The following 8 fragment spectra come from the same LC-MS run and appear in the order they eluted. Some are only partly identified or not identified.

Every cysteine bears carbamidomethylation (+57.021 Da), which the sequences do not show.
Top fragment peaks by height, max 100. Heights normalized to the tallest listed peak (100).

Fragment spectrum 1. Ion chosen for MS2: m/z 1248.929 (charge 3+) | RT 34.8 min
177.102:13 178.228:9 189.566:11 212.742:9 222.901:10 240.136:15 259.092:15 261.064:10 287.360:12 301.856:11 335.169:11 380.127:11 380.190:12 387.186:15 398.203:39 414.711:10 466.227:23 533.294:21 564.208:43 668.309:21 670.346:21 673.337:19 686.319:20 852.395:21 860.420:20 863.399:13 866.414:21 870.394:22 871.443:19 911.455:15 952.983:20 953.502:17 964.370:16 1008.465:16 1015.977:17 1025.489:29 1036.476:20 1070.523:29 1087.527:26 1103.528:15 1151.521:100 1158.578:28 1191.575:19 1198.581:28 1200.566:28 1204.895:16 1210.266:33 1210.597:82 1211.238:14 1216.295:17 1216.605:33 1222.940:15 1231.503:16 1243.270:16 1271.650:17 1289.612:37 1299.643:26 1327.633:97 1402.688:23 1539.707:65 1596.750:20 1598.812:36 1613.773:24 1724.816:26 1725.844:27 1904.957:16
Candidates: {"GFQPSRPTAQQEPDGKPASS[Phospho]PVIMASQTTHKEEK": "80%", "GFQPSRPTAQQEPDGKPAS[Phospho]SPVIMASQTTHKEEK": "10%"}
Localization is not certain.
Annotated peaks, assuming the first:
ion	m/z
y4	533.294
y5	670.346
y9	1087.527
y10	1158.578
y11	1289.612
y12	1402.688
y14	1598.812
y20 2+	1103.528
b6	673.337
b8	871.443
b10	1070.523
b11	1198.581
b12	1327.633
b14	1539.707
b15	1596.750
b16	1724.816
b17 2+	911.455
y3-H2O	387.186
y22-H2O 2+	1200.566
a2	177.102
a12	1299.643
precursor-NH3 3+	1243.270
int(PTAQ)	398.203

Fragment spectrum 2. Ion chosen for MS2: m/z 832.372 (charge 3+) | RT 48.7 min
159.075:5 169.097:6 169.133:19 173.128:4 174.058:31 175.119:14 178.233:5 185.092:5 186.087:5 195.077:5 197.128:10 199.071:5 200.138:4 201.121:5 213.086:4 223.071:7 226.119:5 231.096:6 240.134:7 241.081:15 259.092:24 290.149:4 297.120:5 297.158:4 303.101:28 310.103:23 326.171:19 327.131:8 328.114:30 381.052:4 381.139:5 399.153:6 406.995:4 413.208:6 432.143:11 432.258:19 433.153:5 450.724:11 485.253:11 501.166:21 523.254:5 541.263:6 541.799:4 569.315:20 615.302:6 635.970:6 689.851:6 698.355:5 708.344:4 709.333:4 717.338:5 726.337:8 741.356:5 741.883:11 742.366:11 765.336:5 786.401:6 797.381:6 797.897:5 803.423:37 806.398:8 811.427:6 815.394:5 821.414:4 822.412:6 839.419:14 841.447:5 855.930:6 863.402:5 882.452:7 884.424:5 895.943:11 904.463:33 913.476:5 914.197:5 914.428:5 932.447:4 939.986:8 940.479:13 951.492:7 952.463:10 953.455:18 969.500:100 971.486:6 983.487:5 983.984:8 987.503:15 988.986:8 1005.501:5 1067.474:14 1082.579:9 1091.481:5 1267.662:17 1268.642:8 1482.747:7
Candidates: {"[Acetyl]-MEESAPVESQGQLPS[Phospho]PHHGSLR": "99%"}
Annotated peaks:
ion	m/z
y1	175.119
y4	432.258
y5	569.315
y7	803.423
y9	1067.474
y17 2+	953.455
y18 2+	988.986
b1	174.058
b2	303.101
b3	432.143
y7-NH3	786.401
y9-H3PO4	969.500
y9-H3PO4 2+	485.253
y10-H3PO4	1082.579
y10-H3PO4 2+	541.799
y12-H3PO4	1267.662
y13-H3PO4 2+	698.355
y14-H3PO4	1482.747
y14-H3PO4 2+	741.883
y15-H3PO4 2+	806.398
y16-H3PO4 2+	855.930
y17-H3PO4 2+	904.463
y18-H3PO4 2+	939.986
y19-H3PO4 2+	983.487
b4-H2O	501.166
int(SA)	159.075
int(AP)	169.097
int(PV-CO)	169.133
int(SL-CO)	173.128
int(QG)	186.087
int(PV)	197.128
int(SL)	201.121
int(EE-CO)	231.096
int(EE-H2O)	241.081
int(EE)	259.092
int(PVE)	326.171
int(PVESQ)	541.263
y18-H3PO4 2+ isotope	940.479
y19-H3PO4 2+ isotope	983.984

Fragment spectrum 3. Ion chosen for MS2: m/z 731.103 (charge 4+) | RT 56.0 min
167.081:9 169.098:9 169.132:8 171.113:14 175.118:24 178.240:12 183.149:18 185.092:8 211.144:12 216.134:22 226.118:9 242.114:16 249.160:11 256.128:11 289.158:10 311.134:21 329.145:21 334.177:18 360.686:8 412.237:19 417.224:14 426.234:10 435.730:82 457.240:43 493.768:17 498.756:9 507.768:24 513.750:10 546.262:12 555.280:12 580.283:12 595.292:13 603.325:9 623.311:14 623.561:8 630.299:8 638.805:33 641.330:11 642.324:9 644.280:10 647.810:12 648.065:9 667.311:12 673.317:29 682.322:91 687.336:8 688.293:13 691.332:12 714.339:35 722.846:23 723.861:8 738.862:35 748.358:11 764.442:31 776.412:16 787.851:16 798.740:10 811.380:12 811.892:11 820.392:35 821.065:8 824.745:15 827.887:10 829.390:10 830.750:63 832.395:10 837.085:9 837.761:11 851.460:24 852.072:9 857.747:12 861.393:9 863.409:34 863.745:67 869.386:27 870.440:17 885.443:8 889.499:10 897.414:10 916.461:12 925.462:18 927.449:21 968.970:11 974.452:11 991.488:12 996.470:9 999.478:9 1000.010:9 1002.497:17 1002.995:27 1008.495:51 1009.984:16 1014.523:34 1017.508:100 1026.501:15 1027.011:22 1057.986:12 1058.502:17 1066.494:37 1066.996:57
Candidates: {"GLYPGSSKPSPIYISSYSS[Phospho]PAREQNR": "70%", "GLYPGSSKPSPIYISSYS[Phospho]SPAREQNR": "30%"}
Localization is not certain.
Annotated peaks, assuming the first:
ion	m/z
y1	175.118
y2	289.158
y3	417.224
y4	546.262
y7	870.440
y7 2+	435.730
y10 2+	644.280
y13 2+	787.851
y14 2+	869.386
y16 2+	974.452
y18 2+	1066.494
y23 3+	863.409
y23 4+	647.810
b2	171.113
b3	334.177
y9-H3PO4	1026.501
y9-H3PO4 2+	513.750
y10-H3PO4 2+	595.292
y11-H3PO4 2+	638.805
y12-H3PO4 2+	682.322
y13-H3PO4 2+	738.862
y14-H3PO4 2+	820.392
y16-H3PO4 2+	925.462
y17-H3PO4 2+	968.970
y18-H3PO4 2+	1017.508
y18-NH3 2+	1057.986
int(PGS)	242.114
int(PGSS)	329.145
int(PGSSK)	457.240
y23 4+ isotope	648.065
y23 3+ isotope	863.745
y18 2+ isotope	1066.996

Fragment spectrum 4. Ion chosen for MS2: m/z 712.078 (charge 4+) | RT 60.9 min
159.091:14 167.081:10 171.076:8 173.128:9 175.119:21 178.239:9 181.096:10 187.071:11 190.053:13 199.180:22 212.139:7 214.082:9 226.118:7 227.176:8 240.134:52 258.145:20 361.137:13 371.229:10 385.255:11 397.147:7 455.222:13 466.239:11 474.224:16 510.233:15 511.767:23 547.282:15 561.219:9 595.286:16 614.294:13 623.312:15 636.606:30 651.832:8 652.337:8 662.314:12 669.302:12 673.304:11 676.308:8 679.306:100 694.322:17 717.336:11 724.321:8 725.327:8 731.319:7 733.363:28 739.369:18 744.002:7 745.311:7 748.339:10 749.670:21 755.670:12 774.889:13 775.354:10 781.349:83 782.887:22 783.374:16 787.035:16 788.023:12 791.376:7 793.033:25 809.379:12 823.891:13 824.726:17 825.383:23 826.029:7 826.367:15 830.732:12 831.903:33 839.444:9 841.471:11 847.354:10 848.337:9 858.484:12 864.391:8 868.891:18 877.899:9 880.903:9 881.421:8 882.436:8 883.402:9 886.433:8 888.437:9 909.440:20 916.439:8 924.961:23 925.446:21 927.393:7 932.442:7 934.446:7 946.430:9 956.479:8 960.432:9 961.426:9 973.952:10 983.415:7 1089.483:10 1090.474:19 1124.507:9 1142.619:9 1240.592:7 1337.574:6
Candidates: {"GSIILDSGHLSTAS[Phospho]SSDDLKGEEGSFR": "35%", "GSIILDSGHLSTASS[Phospho]SDDLKGEEGSFR": "30%", "GSIILDSGHLSTASSS[Phospho]DDLKGEEGSFR": "25%"}
Localization is not certain.
Annotated peaks, assuming the first:
ion	m/z
y1	175.119
y4	466.239
y5	595.286
y6	724.321
y7	781.349
y8	909.440
y8 2+	455.222
y9 2+	511.767
y18 2+	983.415
y21 3+	749.670
b3	258.145
b4	371.229
y14-H3PO4 2+	748.339
y17-H3PO4 2+	877.899
y18-H3PO4 2+	934.446
b3-H2O	240.134
int(DSGH)	397.147

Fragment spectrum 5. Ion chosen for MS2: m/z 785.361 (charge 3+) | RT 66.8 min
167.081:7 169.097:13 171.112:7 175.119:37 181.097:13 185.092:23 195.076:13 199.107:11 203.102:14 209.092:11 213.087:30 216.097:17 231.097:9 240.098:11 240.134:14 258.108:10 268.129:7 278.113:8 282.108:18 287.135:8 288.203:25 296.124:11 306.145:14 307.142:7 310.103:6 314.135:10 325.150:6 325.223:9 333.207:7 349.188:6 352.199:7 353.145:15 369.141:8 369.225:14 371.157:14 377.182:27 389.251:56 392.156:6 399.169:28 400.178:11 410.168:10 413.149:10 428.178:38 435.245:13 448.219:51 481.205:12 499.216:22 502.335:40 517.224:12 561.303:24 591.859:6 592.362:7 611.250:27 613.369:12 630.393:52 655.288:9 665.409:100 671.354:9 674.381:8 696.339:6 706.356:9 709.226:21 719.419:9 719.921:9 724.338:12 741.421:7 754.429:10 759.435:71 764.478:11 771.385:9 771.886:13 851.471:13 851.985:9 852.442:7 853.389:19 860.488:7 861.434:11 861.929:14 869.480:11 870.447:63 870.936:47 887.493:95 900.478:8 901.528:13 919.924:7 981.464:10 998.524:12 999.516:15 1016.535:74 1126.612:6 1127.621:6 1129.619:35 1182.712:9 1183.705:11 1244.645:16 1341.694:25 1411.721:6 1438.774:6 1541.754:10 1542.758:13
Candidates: {"ETTGGAPTMS[Phospho]PDLEQEQLTIR": "98%"}
Annotated peaks:
ion	m/z
y1	175.119
y2	288.203
y3	389.251
y4	502.335
y5	630.393
y6	759.435
y7	887.493
y8	1016.535
y9	1129.619
y10	1244.645
y11	1341.694
y11 2+	671.354
b2	231.097
b6	517.224
y5-NH3	613.369
y6-H2O	741.421
y7-H2O	869.480
y7-H2O 2+	435.245
y8-H2O	998.524
y8-NH3	999.516
y13-H3PO4	1541.754
y13-H3PO4 2+	771.385
b2-H2O	213.087
b3-H2O	314.135
b4-H2O	371.157
b5-H2O	428.178
b6-H2O	499.216
a2	203.102
int(AP)	169.097
int(PT-CO)	171.112
int(PT-H2O)	181.097
int(PT)	199.107
int(TGG)	216.097
int(EQ-H2O)	240.098
int(EQ)	258.108
int(TGGA)	287.135
int(PTMS[Phospho]PD)	709.226
y13-H3PO4 2+ isotope	771.886
y13-H3PO4 isotope	1542.758

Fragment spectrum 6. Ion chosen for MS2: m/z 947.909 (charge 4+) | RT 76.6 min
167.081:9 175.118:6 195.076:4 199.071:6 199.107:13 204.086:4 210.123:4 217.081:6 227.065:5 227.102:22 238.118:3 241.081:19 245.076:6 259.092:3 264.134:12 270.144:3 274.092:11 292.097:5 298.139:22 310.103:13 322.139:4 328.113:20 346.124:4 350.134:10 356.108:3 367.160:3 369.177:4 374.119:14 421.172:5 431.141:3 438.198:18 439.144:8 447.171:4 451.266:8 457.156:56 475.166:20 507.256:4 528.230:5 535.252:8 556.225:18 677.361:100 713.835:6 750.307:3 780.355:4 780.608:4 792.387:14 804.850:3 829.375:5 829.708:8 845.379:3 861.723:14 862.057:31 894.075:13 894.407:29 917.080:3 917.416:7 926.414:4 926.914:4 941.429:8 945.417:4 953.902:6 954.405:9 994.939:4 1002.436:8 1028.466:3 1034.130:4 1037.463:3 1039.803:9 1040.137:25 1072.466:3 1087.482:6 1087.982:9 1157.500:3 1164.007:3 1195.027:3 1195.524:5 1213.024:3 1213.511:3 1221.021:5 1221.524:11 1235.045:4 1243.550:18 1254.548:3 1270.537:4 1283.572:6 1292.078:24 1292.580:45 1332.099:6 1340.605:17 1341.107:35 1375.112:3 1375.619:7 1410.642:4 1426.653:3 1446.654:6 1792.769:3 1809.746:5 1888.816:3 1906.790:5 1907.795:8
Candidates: {"[Acetyl]-SEDTVPEAAS[Phospho]PPPSQGQHYFDRFSEDDPEYLR": "99%"}
Annotated peaks:
ion	m/z
y1	175.118
y3	451.266
y5	677.361
y6	792.387
y11	1426.653
y11 2+	713.835
y14 2+	926.414
y15 2+	994.939
y17 2+	1087.482
y19 2+	1195.027
y20 2+	1243.550
y20 3+	829.375
y21 2+	1292.078
y21 3+	861.723
y22 2+	1340.605
y22 3+	894.075
y27 3+	1072.466
b2	259.092
b3	374.119
b4	475.166
y14-H2O 2+	917.416
y20-NH3 2+	1235.045
y21-NH3 2+	1283.572
y22-NH3 2+	1332.099
y23-H3PO4 2+	1375.112
y24-H3PO4 2+	1410.642
b2-H2O	241.081
b3-H2O	356.108
b4-H2O	457.156
b5-H2O	556.225
a3	346.124
a4	447.171
int(DT-H2O)	199.071
int(PE-CO)	199.107
int(DT)	217.081
int(ED-H2O)	227.065
int(PE)	227.102
int(ED)	245.076
int(PEA)	298.139
int(DDP)	328.113
int(PEAA)	369.177
int(PPPSQ)	507.256
y20 3+ isotope	829.708
y21 3+ isotope	862.057
y22 3+ isotope	894.407
y14 2+ isotope	926.914
y17 2+ isotope	1087.982
y19 2+ isotope	1195.524
y21 2+ isotope	1292.580
y22 2+ isotope	1341.107
y23-H3PO4 2+ isotope	1375.619

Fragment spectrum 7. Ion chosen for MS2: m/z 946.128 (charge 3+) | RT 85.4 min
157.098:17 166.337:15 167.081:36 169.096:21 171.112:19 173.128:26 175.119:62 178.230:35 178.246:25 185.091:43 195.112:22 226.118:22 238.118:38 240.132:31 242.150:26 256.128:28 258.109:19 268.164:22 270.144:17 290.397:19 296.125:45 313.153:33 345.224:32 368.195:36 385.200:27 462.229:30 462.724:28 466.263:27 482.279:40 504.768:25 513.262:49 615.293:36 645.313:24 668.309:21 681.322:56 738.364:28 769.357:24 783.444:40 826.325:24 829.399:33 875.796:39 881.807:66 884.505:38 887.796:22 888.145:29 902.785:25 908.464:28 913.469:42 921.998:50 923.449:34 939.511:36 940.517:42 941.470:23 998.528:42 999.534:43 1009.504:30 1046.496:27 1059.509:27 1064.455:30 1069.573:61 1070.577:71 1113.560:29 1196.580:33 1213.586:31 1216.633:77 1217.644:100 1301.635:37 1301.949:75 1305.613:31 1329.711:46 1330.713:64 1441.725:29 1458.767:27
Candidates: {"ES[Phospho]PSEGSLQPSSIQIFANTSTLHGIR": "40%", "ESPSEGSLQPS[Phospho]SIQIFANTSTLHGIR": "15%", "ESPSEGSLQPSS[Phospho]IQIFANTSTLHGIR": "15%", "ESPS[Phospho]EGSLQPSSIQIFANTSTLHGIR": "10%"}
Localization is not certain.
Annotated peaks, assuming the first:
ion	m/z
y1	175.119
y3	345.224
y4	482.279
y7	783.444
y8	884.505
y9	998.528
y10	1069.573
y11	1216.633
y12	1329.711
b3-H3PO4	296.125
precursor-H3PO4 3+	913.469
int(PSSIQ)	513.262
y9 isotope	999.534
y10 isotope	1070.577
y11 isotope	1217.644
y12 isotope	1330.713

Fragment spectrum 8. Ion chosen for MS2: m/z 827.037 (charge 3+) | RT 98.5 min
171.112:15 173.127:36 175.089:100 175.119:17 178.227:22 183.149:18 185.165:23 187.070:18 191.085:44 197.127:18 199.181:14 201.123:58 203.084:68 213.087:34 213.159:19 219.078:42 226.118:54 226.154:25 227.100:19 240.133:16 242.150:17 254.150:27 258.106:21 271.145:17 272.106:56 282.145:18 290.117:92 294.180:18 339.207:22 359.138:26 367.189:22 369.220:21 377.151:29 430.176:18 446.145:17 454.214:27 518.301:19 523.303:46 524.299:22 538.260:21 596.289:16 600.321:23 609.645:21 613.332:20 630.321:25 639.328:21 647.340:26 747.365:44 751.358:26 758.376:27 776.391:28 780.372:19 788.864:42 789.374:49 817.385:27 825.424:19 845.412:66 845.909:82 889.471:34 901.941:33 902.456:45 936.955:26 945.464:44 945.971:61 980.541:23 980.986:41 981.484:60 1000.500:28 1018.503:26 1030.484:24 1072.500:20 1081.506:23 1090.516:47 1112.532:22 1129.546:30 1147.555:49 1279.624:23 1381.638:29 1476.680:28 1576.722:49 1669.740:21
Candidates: {"AMSMASILT[Phospho]NTMEELEESRQK": "65%", "AMSMASILTNT[Phospho]MEELEESRQK": "35%"}
Localization is not certain.
Annotated peaks, assuming the first:
ion	m/z
y4	518.301
y5	647.340
y6	776.391
y7	889.471
y8	1018.503
y9	1147.555
b2	203.084
b3	290.117
y5-NH3	630.321
y6-H2O	758.376
y8-H2O	1000.500
y9-H2O	1129.546
y12-NH3	1476.680
y13-H3PO4	1576.722
y13-H3PO4 2+	788.864
y14-H3PO4 2+	845.412
y15-H3PO4 2+	901.941
y16-H3PO4 2+	945.464
y17-H3PO4 2+	980.986
b3-H2O	272.106
a2	175.089
y14-H3PO4 2+ isotope	845.909
y16-H3PO4 2+ isotope	945.971
y17-H3PO4 2+ isotope	981.484

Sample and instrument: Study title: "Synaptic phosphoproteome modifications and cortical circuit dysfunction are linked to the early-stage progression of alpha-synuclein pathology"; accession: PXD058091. organism=Mus musculus. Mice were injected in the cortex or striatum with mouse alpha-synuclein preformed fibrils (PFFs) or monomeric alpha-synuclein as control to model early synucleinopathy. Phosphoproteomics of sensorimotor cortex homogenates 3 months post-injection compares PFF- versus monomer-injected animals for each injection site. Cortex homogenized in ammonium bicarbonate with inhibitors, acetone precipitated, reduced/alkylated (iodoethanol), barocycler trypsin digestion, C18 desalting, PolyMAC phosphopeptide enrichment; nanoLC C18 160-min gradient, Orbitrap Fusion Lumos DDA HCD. Conditions of this sample: strain: C57; material: sensorimotor cortex homogenate; treatment: alpha-synuclein preformed fibrils; time: 3 months post-injection; extract: phosphopeptide enrichment (PolyMAC). Proteins were proteolysed with trypsin. Spectra were acquired by HCD fragmentation; the instrument was Orbitrap Fusion Lumos.